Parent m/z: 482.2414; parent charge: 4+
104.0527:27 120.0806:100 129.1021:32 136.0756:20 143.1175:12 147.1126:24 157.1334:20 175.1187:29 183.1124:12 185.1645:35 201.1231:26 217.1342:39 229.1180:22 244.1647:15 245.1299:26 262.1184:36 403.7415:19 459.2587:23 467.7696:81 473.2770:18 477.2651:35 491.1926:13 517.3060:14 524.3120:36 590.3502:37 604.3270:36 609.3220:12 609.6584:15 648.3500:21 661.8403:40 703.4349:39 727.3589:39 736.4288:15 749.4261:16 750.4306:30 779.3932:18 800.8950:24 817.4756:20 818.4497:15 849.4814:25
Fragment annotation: 175.1187 (y1); 403.7415 (y6(2+)); 467.7696 (y7(2+)); 524.3120 (y8(2+)); 604.3270 (y9(2+)); 661.8403 (y10(2+)); 727.3589 (y11(2+)); 800.8950 (y12(2+)); 229.1180 (b2); 459.2587 (y7-NH3(2+)); 201.1231 (a2); 217.1342 (PF-CO internal); 245.1299 (PF internal); 491.1926 (DPFM internal); 104.0527 (Imm-M); 120.0806 (Imm-F)
Candidate peptides: {"IDPFMDC(cam)IQQIRPHR": "99%"}
Elemental formula: C83H132N26O23S2 | Monoisotopic mass: 1924.9400 Da | Intensity explained: 52% | Bond coverage: 9 of 14 | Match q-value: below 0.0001 | Residues the ladder does not order: I1-D2, Q10-H14
Another precursor seems to contribute: FNLLSVGSK, 2+, precursor 482.78. Ions: 147.1126 (y1); 262.1184 (b2); 477.2651 (y5); 590.3502 (y6); 703.4349 (y7); 817.4756 (y8)

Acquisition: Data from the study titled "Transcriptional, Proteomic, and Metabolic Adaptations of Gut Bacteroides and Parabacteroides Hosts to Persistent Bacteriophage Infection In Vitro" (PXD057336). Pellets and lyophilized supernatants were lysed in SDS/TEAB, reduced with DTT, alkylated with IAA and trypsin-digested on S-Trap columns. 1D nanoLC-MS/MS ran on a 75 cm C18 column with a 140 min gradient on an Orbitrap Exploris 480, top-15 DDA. Proteins were cut into peptides with trypsin. Instrument: Orbitrap Exploris 480; fragmentation: HCD.